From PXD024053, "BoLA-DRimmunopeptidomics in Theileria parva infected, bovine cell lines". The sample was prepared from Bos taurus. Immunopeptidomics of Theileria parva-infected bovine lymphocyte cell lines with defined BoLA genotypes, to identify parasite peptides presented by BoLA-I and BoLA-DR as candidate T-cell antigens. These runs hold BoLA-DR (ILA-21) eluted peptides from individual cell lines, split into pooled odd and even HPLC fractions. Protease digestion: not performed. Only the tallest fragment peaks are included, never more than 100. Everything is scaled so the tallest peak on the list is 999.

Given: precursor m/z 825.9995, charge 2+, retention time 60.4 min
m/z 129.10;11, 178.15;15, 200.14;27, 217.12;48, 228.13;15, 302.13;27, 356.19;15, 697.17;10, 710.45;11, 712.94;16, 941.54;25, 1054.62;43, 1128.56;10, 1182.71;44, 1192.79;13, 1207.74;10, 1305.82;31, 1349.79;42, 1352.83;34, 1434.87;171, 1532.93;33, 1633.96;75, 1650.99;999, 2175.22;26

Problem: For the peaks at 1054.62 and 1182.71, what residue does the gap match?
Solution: The distance between the peaks is 128.09, which fits the residue mass of lysine (K), 128.09.

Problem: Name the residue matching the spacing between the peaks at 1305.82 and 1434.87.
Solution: It works out to 129.05, which fits glutamate (E) (residue mass 129.04).

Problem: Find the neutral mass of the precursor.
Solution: 1649.984 Da; that is (m/z − 1.00728) times 2.

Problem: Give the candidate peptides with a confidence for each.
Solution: {"NLAGLKILRVINEPT": "99%"}

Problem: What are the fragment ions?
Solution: {"1650.99": "precursor", "1434.87": "b13", "217.12": "y2", "1182.71": "y10", "1054.62": "y9", "1352.83": "y12", "1305.82": "b12", "200.14": "a2", "941.54": "y8", "228.13": "b2", "356.19": "b4", "710.45": "b7"}

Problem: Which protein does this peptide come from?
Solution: Heat shock 70 kDa protein 13 (HSPA13, Q2TBX4), residues 191 to 205.

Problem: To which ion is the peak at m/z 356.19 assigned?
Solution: Ion: b4. m/z: 356.19. Corresponds to the first 4 residues (NLAG), charge 1+.

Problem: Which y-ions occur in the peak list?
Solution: y2, y8, y9, y10 and y12.

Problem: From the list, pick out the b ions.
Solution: b2, b4, b7, b12 and b13.